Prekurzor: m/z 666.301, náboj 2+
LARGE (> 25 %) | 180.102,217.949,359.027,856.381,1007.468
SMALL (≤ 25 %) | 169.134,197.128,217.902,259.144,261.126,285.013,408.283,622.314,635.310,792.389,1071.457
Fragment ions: y8 856.381, y8-64 792.389, y6 622.314, y10 1071.457, b2 261.126, b2-64 197.128
Top candidate: LM[Oxidation]SQSM[Oxidation]SSVSSR
Conf.: highly likely, 90%
Elemental formula: C50H90N16O22S2
Monoisotopic mass: 1330.5857 Da
Share of listed intensity explained: 24%
Cleavages seen: 3 of 11
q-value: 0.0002
Organism: Homo sapiens
Neutral mass: 1330.587 Da

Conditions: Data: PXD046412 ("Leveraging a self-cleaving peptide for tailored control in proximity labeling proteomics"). The sample was prepared from Homo sapiens. Sample details: material: cells; extract: streptavidin pull-down of biotinylated proteins. For digestion, trypsin was used. The instrument used was Q Exactive HF. The peak lists were processed by MaxQuant, which moves fragments of known charge to their 1+ m/z.